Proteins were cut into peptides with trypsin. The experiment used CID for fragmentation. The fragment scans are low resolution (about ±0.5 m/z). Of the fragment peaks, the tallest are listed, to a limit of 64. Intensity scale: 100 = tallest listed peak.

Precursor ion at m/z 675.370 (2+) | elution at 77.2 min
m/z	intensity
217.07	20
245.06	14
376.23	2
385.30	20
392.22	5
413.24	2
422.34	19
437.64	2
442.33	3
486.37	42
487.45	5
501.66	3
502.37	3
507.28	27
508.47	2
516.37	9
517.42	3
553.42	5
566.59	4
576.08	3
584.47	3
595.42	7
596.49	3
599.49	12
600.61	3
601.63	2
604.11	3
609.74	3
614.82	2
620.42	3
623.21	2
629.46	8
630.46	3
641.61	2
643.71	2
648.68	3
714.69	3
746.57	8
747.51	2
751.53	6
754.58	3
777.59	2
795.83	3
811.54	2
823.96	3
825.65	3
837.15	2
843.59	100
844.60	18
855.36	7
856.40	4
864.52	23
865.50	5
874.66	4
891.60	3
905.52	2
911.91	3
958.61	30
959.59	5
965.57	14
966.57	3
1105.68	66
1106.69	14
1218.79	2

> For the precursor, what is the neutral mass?
1348.725 Da, calculated as (m/z − 1.00728) × 2.

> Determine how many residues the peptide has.
The peptide is 11 residues long.

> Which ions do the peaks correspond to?
385.30 y3+ +PLR; 486.37 y4+ +T; 599.49 y5+ +L; 746.57 y6+ +F; 843.59 y7+ +P; 422.34 y7++; 958.61 y8+ +D; 1105.68 y9+ +F; 553.42 y9++; 1218.79 y10+ +I; 245.06 b2+ +MI; 392.22 b3+ +F; 507.28 b4+ +D; 751.53 b6+ +PF; 864.52 b7+ +L; 965.57 b8+ +T; 825.65 y7-H2O+; 217.07 a2+; 487.45 y4+ isotope; 508.47 b4+ isotope; 600.61 y5+ isotope; 747.51 y6+ isotope; 844.60 y7+ isotope; 865.50 b7+ isotope; 959.59 y8+ isotope; 966.57 b8+ isotope; 1106.69 y9+ isotope

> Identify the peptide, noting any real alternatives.
MIFDPFLTPLR
Posterior probability: 99%